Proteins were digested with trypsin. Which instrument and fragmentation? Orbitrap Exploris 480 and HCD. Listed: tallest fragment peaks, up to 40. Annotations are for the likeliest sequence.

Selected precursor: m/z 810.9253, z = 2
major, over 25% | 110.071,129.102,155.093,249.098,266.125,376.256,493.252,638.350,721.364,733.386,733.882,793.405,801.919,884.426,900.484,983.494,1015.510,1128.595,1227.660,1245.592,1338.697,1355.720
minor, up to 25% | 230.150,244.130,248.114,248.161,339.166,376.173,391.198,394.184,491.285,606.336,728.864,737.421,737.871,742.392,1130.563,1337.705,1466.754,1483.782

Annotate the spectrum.
y2 at 248.161; y3 at 376.256; y4 at 491.285; y5 at 638.350; y6 at 737.421; y7 at 900.484; y8 at 1015.510; y9 at 1128.595; y10 at 1227.660; y11 at 1355.720; y12 at 1483.782; y12(2+) at 742.392; b2 at 266.125; b3 at 394.184; b4 at 493.252; b5 at 606.336; b6 at 721.364; b7 at 884.426; b8 at 983.494; b9 at 1130.563; b10 at 1245.592; b12(2+) at 737.871; y1-18 at 129.102; y2-18 at 230.150; y11-18 at 1337.705; y11-17 at 1338.697; y12-17 at 1466.754; y12-18(2+) at 733.386; y12-17(2+) at 733.882; b2-18 at 248.114; b2-17 at 249.098; b3-18 at 376.173; b12-18(2+) at 728.864; p-18(2+) at 801.919; internal DK at 244.130; internal FDK at 391.198; imm H at 110.071

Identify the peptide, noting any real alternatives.
HQQVIDYVFDKTK
Estimated confidence: very strong, 99%

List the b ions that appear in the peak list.
b2, b3, b4, b5, b6, b7, b8, b9, b10 and b12.

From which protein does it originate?
oxoglutarate dehydrogenase (succinyl-transferring) (Celly_1820, F0RC09, Cellulophaga lytica), residues 904 to 916.